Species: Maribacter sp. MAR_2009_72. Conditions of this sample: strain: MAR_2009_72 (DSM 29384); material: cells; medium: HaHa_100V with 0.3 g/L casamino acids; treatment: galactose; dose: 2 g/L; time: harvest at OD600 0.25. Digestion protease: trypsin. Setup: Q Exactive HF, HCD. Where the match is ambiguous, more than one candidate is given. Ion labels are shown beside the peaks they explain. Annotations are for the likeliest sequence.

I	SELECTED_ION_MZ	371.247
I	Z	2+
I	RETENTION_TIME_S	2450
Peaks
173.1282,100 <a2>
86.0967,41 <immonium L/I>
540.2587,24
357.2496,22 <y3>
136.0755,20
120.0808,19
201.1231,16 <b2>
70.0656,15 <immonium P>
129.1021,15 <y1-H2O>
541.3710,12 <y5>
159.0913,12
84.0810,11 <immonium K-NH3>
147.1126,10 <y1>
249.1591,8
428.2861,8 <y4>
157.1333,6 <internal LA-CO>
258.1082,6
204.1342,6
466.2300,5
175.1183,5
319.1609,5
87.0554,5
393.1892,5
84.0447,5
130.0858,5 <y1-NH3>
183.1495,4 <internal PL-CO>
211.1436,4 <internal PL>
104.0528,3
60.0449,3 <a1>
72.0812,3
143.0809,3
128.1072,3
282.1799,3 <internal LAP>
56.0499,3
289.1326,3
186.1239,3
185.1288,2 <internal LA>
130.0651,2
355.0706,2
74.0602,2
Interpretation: SLLAPLK
Assignment confidence: 0.98
PTMs: none
Matched intensity: 64%
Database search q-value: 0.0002
Measured neutral mass: 740.479 Da